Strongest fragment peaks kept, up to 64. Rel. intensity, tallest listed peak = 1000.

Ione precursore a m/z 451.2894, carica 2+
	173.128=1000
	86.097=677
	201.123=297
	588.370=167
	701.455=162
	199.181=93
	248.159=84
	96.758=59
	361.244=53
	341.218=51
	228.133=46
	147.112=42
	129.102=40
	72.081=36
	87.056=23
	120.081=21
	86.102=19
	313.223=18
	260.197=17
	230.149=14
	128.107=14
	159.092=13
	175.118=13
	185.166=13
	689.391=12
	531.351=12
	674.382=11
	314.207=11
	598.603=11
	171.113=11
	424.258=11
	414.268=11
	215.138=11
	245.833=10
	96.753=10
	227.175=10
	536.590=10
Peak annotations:
147.112 y1 +K
248.159 y2 +T
361.244 y3 +L
531.351 y5 +GL
588.370 y6 +G
701.455 y7 +L
201.123 b2 +SL
314.207 b3 +L
129.102 y1-H2O
230.149 y2-H2O
173.128 a2
171.113 int. LG
199.181 int. LL-CO
215.138 int. LT
227.175 int. LL
228.133 int. LGG
341.218 int. LLGG
86.097 L/I immonium
Candidates:
* SLLGGLLTK	0.99
Molecular formula: C41H76N10O12
Share of listed intensity explained: 89%
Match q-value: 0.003
Source protein: non-specific serine/threonine protein kinase (TRIADDRAFT_51134, B3SCA2)
Residues the ladder does not order: S1-L2, G5-L6

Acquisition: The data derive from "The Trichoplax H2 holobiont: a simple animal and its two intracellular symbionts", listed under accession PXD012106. Organism of origin: Trichoplax sp. H2. Conditions of this sample: material: whole animals. The protease used was trypsin. Measured on Q Exactive (HCD).